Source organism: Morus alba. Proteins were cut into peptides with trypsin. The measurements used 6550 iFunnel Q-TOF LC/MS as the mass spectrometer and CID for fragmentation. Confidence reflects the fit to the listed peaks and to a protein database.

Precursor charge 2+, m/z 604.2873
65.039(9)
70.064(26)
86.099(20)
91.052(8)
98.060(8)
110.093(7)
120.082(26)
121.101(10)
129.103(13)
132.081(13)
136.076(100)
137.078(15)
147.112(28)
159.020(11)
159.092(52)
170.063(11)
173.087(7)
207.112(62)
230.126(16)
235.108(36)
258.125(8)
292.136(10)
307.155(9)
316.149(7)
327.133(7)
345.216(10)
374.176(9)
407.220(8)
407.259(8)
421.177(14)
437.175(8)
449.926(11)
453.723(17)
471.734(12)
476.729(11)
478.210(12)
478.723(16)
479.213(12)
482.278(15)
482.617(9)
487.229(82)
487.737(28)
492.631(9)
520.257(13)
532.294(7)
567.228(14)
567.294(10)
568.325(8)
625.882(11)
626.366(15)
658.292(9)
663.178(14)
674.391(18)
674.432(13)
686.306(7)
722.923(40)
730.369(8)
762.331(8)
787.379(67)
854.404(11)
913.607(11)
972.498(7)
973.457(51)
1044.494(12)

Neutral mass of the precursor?
1206.560 Da [(m/z − 1.00728) × 2].

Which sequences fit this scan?
1. YAWGYC[Carbamidomethyl]FIK (0.99)

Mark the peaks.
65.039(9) none
70.064(26) none
86.099(20) Imm-L/I
91.052(8) none
98.060(8) none
110.093(7) none
120.082(26) Imm-F
121.101(10) none
129.103(13) y1-18
132.081(13) none
136.076(100) Imm-Y
137.078(15) Imm-Y M+1
147.112(28) y1
159.020(11) none
159.092(52) Imm-W
170.063(11) none
173.087(7) none
207.112(62) a2
230.126(16) internal-AW-28
235.108(36) b2
258.125(8) internal-AW
292.136(10) none
307.155(9) none
316.149(7) none
327.133(7) none
345.216(10) none
374.176(9) none
407.220(8) none
407.259(8) y3
421.177(14) none
437.175(8) none
449.926(11) none
453.723(17) none
471.734(12) none
476.729(11) none
478.210(12) b4
478.723(16) y7-17^2
479.213(12) none
482.278(15) none
482.617(9) none
487.229(82) y7^2
487.737(28) none
492.631(9) none
520.257(13) none
532.294(7) none
567.228(14) none
567.294(10) y4
568.325(8) none
625.882(11) none
626.366(15) none
658.292(9) none
663.178(14) none
674.391(18) none
674.432(13) none
686.306(7) none
722.923(40) none
730.369(8) none
762.331(8) none
787.379(67) y6
854.404(11) none
913.607(11) none
972.498(7) none
973.457(51) y7
1044.494(12) y8

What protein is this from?
Endochitinase 1 (L484_014360, W9RW85, Morus notabilis), residues 155 to 163.